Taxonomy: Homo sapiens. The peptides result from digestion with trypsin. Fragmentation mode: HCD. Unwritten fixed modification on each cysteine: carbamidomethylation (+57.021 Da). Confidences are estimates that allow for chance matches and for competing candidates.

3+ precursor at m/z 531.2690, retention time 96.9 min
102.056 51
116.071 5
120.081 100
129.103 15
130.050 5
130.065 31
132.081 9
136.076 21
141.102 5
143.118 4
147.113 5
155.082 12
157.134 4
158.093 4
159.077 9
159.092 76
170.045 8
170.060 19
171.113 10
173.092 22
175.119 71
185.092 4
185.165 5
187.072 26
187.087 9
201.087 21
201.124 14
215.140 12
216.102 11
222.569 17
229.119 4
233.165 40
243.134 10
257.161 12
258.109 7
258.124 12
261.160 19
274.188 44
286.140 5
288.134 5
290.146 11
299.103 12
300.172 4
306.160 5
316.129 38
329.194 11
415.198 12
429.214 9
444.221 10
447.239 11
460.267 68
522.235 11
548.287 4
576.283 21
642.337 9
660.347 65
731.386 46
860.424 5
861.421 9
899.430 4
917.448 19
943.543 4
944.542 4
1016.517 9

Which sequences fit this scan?
#1 FLWEVGEAEAWVR (0.99)

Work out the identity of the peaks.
{"Imm-F": 120.08, "Imm-W": 159.09, "y1": 175.12, "y3": 460.27, "y5": 660.35, "Imm-E": 102.06, "y6": 731.39, "y2": 274.19, "a2": 233.17, "WE internal": 316.13, "GE internal": 187.07, "EA-28 internal": 173.09, "b4": 576.28, "EA internal": 201.09, "y8": 917.45, "b2": 261.16, "EV-28 internal": 201.12, "y2-17": 257.16, "AW internal": 258.12, "WEV internal": 415.20, "b3": 447.24, "y5-18": 642.34, "GE-28 internal": 159.08, "y9": 1016.52, "b7": 861.42, "LWE internal": 429.21, "GEA internal": 258.11, "EVG internal": 286.14, "WE-28 internal": 288.13, "y7": 860.42, "y8-18": 899.43, "y1-17": 158.09, "LW internal": 300.17, "a4": 548.29, "EV internal": 229.12}